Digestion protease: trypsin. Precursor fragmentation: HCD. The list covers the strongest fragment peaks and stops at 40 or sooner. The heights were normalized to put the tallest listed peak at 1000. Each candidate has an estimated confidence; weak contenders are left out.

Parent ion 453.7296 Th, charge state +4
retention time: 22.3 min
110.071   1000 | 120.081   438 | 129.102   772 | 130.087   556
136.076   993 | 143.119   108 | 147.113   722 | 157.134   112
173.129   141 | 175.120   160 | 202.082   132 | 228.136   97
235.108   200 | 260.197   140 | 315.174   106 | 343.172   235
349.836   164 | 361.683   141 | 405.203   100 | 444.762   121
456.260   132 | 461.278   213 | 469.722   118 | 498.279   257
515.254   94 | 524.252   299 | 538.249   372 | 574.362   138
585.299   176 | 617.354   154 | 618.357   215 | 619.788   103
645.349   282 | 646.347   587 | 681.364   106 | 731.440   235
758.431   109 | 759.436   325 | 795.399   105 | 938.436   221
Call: RGEIEHSEHYLSNLK
Chance of being right: 99%
Modified residues: none
Precursor error: -3.8 ppm
Cleavages seen: 11 of 14
Order taken from the database: R1-E3, S12-N13
Peak annotations: immonium H (110.07), y1-H2O (129.10), y1-NH3 (130.09), immonium Y (136.08), y1 (147.11), int(SN) (202.08), int(NL) (228.14), y2 (260.20), a3 (315.17), b3 (343.17), b6²⁺ (361.68), b7²⁺ (405.20), b4 (456.26), y4 (461.28), b8²⁺ (469.72), b9²⁺ (538.25), y5 (574.36), b5 (585.30), b10²⁺ (619.79), b8 (938.44)